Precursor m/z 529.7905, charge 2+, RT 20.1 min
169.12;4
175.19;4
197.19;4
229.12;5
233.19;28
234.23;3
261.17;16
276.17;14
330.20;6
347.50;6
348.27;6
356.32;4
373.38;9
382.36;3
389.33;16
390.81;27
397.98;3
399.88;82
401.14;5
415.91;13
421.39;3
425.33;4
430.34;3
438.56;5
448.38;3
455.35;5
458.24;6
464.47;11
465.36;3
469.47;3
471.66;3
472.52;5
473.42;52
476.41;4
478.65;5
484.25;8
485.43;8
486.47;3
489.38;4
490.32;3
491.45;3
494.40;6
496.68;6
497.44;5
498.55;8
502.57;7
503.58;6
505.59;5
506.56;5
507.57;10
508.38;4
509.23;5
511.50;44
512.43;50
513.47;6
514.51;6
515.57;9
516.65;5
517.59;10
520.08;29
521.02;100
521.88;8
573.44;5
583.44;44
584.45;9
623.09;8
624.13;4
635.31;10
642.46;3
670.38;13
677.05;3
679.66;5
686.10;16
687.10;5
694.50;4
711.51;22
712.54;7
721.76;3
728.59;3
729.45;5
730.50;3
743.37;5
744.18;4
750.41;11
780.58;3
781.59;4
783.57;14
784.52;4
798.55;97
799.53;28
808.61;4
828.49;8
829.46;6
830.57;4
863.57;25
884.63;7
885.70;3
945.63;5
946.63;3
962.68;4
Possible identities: {"LFSQGHLTR": "99%"}
Bond coverage: 7 of 8
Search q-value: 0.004
Order taken from the database: G5-H6
Annotation:
- y1+, 175.19
- a2+, 233.19
- b2+, 261.17
- y2+, 276.17
- b3-H2O+, 330.20
- b3+, 348.27
- y3+, 389.33
- y7-H2O++, 390.81
- y7++, 399.88
- y8-H2O++, 464.47
- y8++, 473.42
- b4+, 476.41
- p-H2O++, 521.02
- y5+, 583.44
- y5+ iso1, 584.45
- b6+, 670.38
- y6+, 711.51
- y6+ iso1, 712.54
- y7-H2O+, 780.58
- b7+, 783.57
- b7+ iso1, 784.52
- y7+, 798.55
- y7+ iso1, 799.53
- b8+, 884.63
- b8+ iso1, 885.70
- y8+, 945.63
- y8+ iso1, 946.63

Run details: The sample is from Homo sapiens. Enzyme: trypsin. Low-resolution MS/MS; allow 0.5 m/z on fragment masses.